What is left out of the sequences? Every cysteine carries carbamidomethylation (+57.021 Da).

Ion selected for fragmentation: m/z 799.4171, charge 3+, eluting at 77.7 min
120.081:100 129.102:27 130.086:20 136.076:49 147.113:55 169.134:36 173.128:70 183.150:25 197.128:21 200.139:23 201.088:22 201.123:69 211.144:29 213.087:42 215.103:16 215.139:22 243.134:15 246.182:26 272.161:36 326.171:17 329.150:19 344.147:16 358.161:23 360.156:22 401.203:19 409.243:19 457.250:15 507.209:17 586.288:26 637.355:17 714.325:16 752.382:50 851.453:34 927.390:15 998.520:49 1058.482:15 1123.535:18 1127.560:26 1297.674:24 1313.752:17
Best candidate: SLAEPLVM[+15.9949]ELGLEFVDVEYVK
Reliability: 0.99
Calculated mass: 2395.2233 Da | Matched intensity: 76% | Backbone bonds with an ion: 12 of 20 | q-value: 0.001 | Order not shown by the fragments: S1-L2, P5-L10, G11-L12, V17-E18
Peak assignments:
120.081 100 immonium F
129.102 27 y1-H2O
130.086 20 y1-NH3
136.076 49 immonium Y
147.113 55 y1
169.134 36 unassigned
173.128 70 a2
183.150 25 PL-CO internal
197.128 21 unassigned
200.139 23 unassigned
201.088 22 AE internal
201.123 69 b2
211.144 29 PL internal
213.087 42 unassigned
215.103 16 VD internal
215.139 22 EL-CO internal
243.134 15 EL internal
246.182 26 y2
272.161 36 b3
326.171 17 unassigned
329.150 19 unassigned
344.147 16 DVE internal
358.161 23 unassigned
360.156 22 unassigned
401.203 19 b4
409.243 19 y3
457.250 15 PLVM[+15.9949] internal
507.209 17 DVEY internal
586.288 26 PLVM[+15.9949]E internal
637.355 17 y5
714.325 16 unassigned
752.382 50 y6
851.453 34 y7
927.390 15 unassigned
998.520 49 y8
1058.482 15 unassigned
1123.535 18 unassigned
1127.560 26 y9
1297.674 24 y11
1313.752 17 unassigned

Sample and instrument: Organism of origin: Dehalobacter restrictus. The proteins underwent trypsin digestion. Note that the data were acquired on Orbitrap Exploris 480 with HCD fragmentation.